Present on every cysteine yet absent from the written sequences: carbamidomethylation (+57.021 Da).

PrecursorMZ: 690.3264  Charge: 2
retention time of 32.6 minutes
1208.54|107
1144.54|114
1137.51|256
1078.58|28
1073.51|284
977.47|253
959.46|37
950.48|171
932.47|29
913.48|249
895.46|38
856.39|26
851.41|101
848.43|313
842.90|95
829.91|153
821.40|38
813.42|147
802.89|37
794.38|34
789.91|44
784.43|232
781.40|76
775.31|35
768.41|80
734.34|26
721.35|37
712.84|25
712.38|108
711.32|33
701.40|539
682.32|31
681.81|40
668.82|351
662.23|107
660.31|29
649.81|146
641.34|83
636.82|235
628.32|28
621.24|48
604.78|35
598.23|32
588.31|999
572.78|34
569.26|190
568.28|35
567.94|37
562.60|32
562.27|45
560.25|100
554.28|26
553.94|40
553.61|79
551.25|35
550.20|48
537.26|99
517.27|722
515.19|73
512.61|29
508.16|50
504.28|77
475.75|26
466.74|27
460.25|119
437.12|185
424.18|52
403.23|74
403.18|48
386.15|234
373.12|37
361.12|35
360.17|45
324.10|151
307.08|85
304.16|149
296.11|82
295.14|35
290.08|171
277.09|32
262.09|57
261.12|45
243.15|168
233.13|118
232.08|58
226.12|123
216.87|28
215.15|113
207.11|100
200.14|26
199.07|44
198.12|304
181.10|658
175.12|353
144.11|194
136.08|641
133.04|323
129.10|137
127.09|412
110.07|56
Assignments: 133.04: imm(C(cam)), 144.11: a1, 175.12: y1, 215.15: a2, 226.12: b2-NH3, 232.08: int. AC, 243.15: b2, 262.09: int. CE-CO, 277.09: int. EM[Oxidation], 290.08: int. CE, 304.16: y2, 361.12: int. ACE, 386.15: b3-NH3, 403.18: b3, 403.23: y3, 437.12: int. CEM[Oxidation], 460.25: y4, 508.16: int. ACEM[Oxidation], 515.19: b4-NH3, 517.27: y5, 537.26: y10-CH4SO^2, 550.20: int. CEM[Oxidation]I, 560.25: y10-H2O^2, 569.26: y10^2, 572.78: y11-CH4SO^2, 588.31: y6, 604.78: y11^2, 662.23: b5-NH3, 681.81: p-NH3^2, 701.40: y7, 775.31: b6-NH3, 784.43: y8-CH4SO, 848.43: y8, 913.48: y9-CH4SO, 959.46: y9-H2O, 977.47: y9, 1073.51: y10-CH4SO, 1137.51: y10, 1144.54: y11-CH4SO, 1208.54: y11
Call: K[Carbamyl]ACEM[Oxidation]IAGGVER (high, 90%)
PTMs: carbamylation on K1 and oxidation on M5
Error: +3.6 ppm
Explained intensity: 56%
Source protein: H(2)/formate:CoB-CoM heterodisulfide,ferredoxin reductase subunit A (hdrA, Q6LWL2)
Residues: 117-128
Protein's organism: Methanococcus maripaludis

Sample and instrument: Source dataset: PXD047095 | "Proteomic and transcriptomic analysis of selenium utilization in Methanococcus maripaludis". Sample: Methanococcus maripaludis. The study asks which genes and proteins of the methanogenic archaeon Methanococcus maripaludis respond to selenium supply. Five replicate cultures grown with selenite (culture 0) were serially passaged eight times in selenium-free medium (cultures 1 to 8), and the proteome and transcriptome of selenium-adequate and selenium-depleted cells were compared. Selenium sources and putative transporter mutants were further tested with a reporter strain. Recorded for this sample: strain: JJ (DSM 2067); genome: CP026606; material: cells; medium: McSe medium. Proteins were proteolysed with trypsin. Setup: Q Exactive, HCD.